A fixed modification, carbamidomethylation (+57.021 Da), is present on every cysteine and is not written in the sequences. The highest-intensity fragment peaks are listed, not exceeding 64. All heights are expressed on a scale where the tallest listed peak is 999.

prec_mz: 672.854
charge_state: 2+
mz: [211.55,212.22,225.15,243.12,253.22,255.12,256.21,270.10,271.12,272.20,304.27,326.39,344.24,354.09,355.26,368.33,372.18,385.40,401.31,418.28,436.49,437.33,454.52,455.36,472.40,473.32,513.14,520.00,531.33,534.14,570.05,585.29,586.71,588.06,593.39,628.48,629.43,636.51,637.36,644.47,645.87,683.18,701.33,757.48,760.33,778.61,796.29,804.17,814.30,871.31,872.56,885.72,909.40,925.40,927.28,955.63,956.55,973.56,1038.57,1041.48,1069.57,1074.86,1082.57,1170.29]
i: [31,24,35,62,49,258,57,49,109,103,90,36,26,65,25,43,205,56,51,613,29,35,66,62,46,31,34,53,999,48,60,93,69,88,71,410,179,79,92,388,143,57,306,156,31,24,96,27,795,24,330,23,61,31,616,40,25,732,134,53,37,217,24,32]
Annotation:
304.27	y2 +ER
418.28	y3 +N
531.33	y4 +I
644.47	y5 +I
757.48	y6 +L
872.56	y7 +D
973.56	y8 +T
1074.86	y9 +T
271.12	b2 +[Acetyl]-DL
372.18	b3 +T
588.06	b5 +TD
701.33	b6 +L
814.30	b7 +I
927.28	b8 +I
1041.48	b9 +N
401.31	y3-NH3
955.63	y8-H2O
585.29	y10-H2O^2+
253.22	b2-H2O
354.09	b3-H2O
796.29	b7-H2O
909.40	b8-H2O
243.12	a2
344.24	a3
Peptide: [Acetyl]-DLTTDLIINER
Conf.: probable, 85%
Could also be: -
Mods: acetylation on the N-terminus
Elemental formula: C57H97N15O22
Calculated mass: 1343.6933 Da
Explained intensity: 70%
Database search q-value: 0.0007
Observed mass: 1343.693 Da
Order not shown by the fragments: D1-L2, E10-R11

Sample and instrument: Source organism: Bacillus subtilis subsp. subtilis str. 168. Experimental condition: strain: 168; material: cells; medium: LB; extract: anti-FLAG affinity pull-down, in-gel tryptic digest. Digest: trypsin. For these measurements the instrument was Q Exactive Plus. Fragments were measured at unit resolution, so match them within 0.5 m/z.